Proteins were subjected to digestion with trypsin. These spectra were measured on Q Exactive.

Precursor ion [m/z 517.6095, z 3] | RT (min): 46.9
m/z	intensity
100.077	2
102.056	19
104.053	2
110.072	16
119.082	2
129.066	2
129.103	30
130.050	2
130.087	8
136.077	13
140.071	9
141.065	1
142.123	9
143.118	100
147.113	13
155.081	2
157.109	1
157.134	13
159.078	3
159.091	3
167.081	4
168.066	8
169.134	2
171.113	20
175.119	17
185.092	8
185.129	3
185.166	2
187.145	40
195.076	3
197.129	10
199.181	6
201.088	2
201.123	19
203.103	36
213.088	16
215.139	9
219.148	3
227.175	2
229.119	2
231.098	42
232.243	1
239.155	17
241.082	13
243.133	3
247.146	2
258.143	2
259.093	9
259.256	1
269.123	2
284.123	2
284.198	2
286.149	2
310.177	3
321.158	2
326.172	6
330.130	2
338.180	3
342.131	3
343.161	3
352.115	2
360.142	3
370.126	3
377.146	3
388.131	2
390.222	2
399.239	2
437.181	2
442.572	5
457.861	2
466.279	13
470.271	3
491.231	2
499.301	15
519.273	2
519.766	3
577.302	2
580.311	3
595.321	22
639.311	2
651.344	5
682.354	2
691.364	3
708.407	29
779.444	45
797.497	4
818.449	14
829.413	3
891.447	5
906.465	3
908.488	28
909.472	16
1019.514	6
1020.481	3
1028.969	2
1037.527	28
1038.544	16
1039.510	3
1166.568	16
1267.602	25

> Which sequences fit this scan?
GLITEEEALERYK
Estimated confidence: very strong

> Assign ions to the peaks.
ion	m/z
a2	143.118
y6	779.444
internal-TE	231.098
internal-IT-CO	187.145
internal-TE-CO	203.103
y1-H2O	129.103
y5	708.407
y7	908.488
y8	1037.527
y4	595.321
b2	171.113
imm E	102.056
y9	1166.568
internal-TE-H2O	213.088
y3	466.279
y1	147.113
imm Y	136.077
internal-AL-CO	157.134
internal-EE-H2O	241.082
internal-IT-H2O	197.129
internal-IT	215.139
internal-EE	259.093
y1-NH3	130.087
internal-LI-CO	199.181
y8-H2O	1019.514
internal-LE	243.133
internal-ALER	470.271
internal-TEE	360.142
internal-TEE-H2O	342.131
internal-AL	185.129
y2	310.177
internal-ER	286.149
internal-EA	201.088
internal-LI	227.175
internal-EEA	330.130
internal-LER	399.239
b3	284.198
y8^2	519.273
y6^2	390.222